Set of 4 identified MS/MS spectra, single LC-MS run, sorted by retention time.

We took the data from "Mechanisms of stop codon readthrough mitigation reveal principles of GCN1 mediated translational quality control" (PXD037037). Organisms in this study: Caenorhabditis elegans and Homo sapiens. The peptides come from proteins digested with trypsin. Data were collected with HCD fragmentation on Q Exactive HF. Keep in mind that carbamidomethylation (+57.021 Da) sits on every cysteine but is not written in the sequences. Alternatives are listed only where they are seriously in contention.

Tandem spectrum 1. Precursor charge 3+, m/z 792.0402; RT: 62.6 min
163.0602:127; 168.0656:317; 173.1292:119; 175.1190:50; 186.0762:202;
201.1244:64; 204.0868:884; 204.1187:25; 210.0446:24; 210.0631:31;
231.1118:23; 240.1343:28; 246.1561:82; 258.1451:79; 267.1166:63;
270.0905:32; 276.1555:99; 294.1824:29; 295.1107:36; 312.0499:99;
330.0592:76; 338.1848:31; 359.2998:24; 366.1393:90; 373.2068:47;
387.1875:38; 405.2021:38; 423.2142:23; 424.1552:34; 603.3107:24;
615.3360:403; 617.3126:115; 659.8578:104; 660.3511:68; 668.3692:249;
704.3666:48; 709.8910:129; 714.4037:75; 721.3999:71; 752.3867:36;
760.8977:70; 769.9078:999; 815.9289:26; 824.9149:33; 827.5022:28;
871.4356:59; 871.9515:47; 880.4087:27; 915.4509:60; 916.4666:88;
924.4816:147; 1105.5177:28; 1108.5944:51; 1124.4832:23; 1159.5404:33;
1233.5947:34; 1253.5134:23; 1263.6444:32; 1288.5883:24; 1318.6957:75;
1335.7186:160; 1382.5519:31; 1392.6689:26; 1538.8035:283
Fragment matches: {"ox HexNAc-2H2O": 168.0656, "ox HexNAc-H2O": 186.0762, "ox HexNAc": 204.0868, "y2-H2O": 258.1451, "y2": 276.1555, "int. SHL": 338.1848, "ox HexHexNAc": 366.1393, "y3-H2O": 387.1875, "y3": 405.2021, "y11-NH3²⁺": 603.3107, "y5": 615.3360, "Y0²⁺": 668.3692, "b7-NH3": 704.3666, "y6": 714.4037, "b7": 721.3999, "Y1²⁺": 769.9078, "y10": 1108.5944, "Y0": 1335.7186, "Y1": 1538.8035}
Top candidate: LNGSHLVPIEEK plus an N-glycan near 1038 Da; its composition is open, 0.90

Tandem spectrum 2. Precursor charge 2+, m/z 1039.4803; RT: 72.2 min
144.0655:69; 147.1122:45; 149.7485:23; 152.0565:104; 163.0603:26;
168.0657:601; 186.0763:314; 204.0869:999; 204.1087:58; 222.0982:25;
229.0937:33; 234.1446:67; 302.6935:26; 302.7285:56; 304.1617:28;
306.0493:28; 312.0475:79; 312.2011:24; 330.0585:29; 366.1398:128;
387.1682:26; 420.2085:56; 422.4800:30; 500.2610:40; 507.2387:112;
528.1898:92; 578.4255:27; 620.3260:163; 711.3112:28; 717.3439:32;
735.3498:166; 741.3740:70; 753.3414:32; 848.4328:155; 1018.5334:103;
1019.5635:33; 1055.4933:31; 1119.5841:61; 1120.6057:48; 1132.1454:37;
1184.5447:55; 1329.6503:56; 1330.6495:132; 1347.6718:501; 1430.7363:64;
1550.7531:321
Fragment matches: {"ox HexNAc fragment": 144.0655, "y1": 147.1122, "ox HexNAc-2H2O": 168.0657, "ox HexNAc-H2O": 186.0763, "ox HexNAc": 204.0869, "b2": 229.0937, "y2": 234.1446, "ox HexHexNAc": 366.1398, "y4": 420.2085, "y5": 507.2387, "ox Hex2HexNAc": 528.1898, "y6": 620.3260, "y7-H2O": 717.3439, "y7": 735.3498, "y8": 848.4328, "y10": 1018.5334, "y11": 1119.5841, "b12-NH3": 1184.5447, "Y0": 1347.6718, "Y1": 1550.7531}
Top candidate: N[Glycan:HexNAc2Hex2]NTGIIDLSGESK, 0.90

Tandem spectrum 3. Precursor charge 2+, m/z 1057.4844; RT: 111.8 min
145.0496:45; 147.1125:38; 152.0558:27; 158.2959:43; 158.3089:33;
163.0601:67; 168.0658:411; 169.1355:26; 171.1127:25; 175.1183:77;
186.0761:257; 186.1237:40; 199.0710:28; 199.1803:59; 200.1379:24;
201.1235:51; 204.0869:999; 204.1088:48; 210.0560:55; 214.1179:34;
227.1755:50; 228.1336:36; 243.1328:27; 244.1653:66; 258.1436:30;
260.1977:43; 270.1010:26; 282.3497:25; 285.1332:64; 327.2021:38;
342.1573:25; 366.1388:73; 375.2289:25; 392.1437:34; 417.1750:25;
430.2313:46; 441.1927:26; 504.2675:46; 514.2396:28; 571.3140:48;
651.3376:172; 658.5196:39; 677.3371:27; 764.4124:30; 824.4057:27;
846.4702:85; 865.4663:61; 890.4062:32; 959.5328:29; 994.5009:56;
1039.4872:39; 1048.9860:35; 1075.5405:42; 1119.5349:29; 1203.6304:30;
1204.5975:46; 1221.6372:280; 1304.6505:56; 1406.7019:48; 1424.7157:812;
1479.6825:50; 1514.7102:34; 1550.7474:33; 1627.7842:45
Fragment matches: {"y1": 147.1125, "ox HexNAc-2H2O": 168.0658, "ox HexNAc-H2O": 186.0761, "a2": 200.1379, "ox HexNAc": 204.0869, "b2": 228.1336, "y2": 260.1977, "ox HexHexNAc": 366.1388, "y3": 375.2289, "int. FED": 392.1437, "b4-NH3": 441.1927, "y4": 504.2675, "b5": 571.3140, "y5": 651.3376, "y6": 764.4124, "y7": 865.4663, "y8": 994.5009, "b9": 1075.5405, "Y0": 1221.6372, "Y1": 1424.7157, "Y2": 1627.7842}
Top candidate: LN[Glycan:HexNAc2Hex3]ETIFEDLK, 0.90

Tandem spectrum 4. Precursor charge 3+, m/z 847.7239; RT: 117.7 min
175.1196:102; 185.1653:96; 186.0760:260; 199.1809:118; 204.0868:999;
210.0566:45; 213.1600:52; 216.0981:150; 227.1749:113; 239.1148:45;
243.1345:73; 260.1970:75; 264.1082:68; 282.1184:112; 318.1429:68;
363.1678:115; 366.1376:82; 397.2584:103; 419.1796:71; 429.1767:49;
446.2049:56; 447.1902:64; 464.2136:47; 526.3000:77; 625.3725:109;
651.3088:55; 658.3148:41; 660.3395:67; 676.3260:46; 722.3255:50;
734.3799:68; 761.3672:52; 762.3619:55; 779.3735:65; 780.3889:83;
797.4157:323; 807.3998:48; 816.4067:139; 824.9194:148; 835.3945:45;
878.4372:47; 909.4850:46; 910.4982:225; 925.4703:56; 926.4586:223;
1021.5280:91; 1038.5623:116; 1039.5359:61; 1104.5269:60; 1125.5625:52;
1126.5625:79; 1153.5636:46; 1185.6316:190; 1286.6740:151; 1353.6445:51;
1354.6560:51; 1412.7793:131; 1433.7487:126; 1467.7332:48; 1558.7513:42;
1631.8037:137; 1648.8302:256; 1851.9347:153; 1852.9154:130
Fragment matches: {"ox HexNAc-H2O": 186.0760, "ox HexNAc": 204.0868, "b2": 216.0981, "y2": 260.1970, "b3": 363.1678, "ox HexHexNAc": 366.1376, "y3": 397.2584, "b4-H2O": 446.2049, "b4-NH3": 447.1902, "b4": 464.2136, "y4": 526.3000, "y5": 625.3725, "b6-NH3": 722.3255, "y7-NH3": 780.3889, "y7": 797.4157, "Y0²⁺": 824.9194, "b7-NH3": 835.3945, "y8": 910.4982, "Y1²⁺": 926.4586, "y9-NH3": 1021.5280, "y9": 1038.5623, "y10": 1185.6316, "y11": 1286.6740, "y12": 1433.7487, "Y0": 1648.8302, "Y1": 1851.9347}
Top candidate: TN[Glycan:HexNAc2Hex3]FTFQLGDVEHIK, 0.90